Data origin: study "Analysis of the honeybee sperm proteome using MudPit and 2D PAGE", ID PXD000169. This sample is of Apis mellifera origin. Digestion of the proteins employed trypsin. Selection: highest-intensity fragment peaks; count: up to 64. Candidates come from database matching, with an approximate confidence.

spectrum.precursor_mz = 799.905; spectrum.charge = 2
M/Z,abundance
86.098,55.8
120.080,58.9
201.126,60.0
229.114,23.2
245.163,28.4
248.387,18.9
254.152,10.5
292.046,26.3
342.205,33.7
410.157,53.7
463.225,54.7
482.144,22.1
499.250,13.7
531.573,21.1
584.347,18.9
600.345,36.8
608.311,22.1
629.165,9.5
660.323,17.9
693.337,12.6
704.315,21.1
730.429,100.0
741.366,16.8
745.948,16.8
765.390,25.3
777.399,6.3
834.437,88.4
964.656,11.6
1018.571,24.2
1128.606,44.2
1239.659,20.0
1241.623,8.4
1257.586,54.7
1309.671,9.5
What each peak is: y7 (777.399) | y8 +G (834.437) | y10 +FF (1128.606) | y11 +E (1257.586) | b2 +DL (229.114) | b3 +I (342.205) | b6 +EFF (765.390) | a2 (201.126) | int(FVSE) (463.225) | immonium L/I (86.098) | immonium F (120.080)
Sequence: DLIEFFGFVSEAPK
Confidence: probable
Chemical formula: C77H111N15O22 | Theoretical neutral mass: 1597.8028 Da | Matched intensity: 48% | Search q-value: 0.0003 | Source protein: Uncharacterized protein LOC102654206 (102654206, A0A7M7GRQ1) | Location: 146-159 | Order not shown by the fragments: D1-L2, F8-K14